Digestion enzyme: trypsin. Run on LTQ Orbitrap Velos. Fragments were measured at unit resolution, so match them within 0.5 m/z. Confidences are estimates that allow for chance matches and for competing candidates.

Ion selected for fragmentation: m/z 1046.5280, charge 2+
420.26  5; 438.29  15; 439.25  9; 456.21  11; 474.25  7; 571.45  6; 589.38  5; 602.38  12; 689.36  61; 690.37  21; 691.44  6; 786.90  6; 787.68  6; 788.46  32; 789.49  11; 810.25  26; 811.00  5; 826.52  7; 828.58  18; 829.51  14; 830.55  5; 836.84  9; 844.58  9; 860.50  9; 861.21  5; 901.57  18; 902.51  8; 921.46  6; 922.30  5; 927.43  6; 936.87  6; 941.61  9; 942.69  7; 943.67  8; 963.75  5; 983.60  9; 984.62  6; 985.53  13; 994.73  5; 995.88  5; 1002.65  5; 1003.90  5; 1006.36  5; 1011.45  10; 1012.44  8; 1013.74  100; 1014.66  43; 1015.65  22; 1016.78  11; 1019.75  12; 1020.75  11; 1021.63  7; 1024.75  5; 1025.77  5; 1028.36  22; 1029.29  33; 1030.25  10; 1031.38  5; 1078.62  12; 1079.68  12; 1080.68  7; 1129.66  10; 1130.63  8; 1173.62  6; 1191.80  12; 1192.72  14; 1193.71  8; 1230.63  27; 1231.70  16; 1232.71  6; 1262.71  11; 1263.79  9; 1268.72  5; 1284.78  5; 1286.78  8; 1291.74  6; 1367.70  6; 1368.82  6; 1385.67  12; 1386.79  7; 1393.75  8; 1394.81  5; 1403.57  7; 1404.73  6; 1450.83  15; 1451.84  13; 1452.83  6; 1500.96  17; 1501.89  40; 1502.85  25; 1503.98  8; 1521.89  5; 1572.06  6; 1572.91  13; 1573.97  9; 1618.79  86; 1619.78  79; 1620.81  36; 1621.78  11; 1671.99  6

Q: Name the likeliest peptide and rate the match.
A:
1. LGTTTPAGYTDLLVSYTYR, almost certain, 99%

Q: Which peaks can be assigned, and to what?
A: 439.25 (y3 +TYR) | 602.38 (y4 +Y) | 689.36 (y5 +S) | 788.46 (y6 +V) | 901.57 (y7 +L) | 1014.66 (y8 +L) | 1129.66 (y9 +D) | 1230.63 (y10 +T) | 1393.75 (y11 +Y) | 1450.83 (y12 +G) | 1521.89 (y13 +A) | 1618.79 (y14 +P) | 810.25 (y14^2) | 860.50 (y15^2 +T) | 474.25 (b5) | 571.45 (b6 +P) | 1078.62 (b11) | 1191.80 (b12 +L) | 456.21 (b5-H2O) | 844.58 (b9-H2O) | 1173.62 (b12-H2O) | 1286.78 (b13-H2O) | 690.37 (y5 iso1) | 789.49 (y6 iso1) | 902.51 (y7 iso1) | 1015.65 (y8 iso1) | 1130.63 (y9 iso1) | 1231.70 (y10 iso1) | 1394.81 (y11 iso1) | 1451.84 (y12 iso1) | 1619.78 (y14 iso1)

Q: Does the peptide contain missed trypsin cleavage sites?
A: No.

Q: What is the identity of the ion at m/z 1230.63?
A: The ion observed at m/z 1230.63 is y10. It represents the last 10 residues (TDLLVSYTYR), charge 1+.

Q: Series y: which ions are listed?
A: y3, y4, y5, y6, y7, y8, y9, y10, y11, y12, y13, y14 and y15.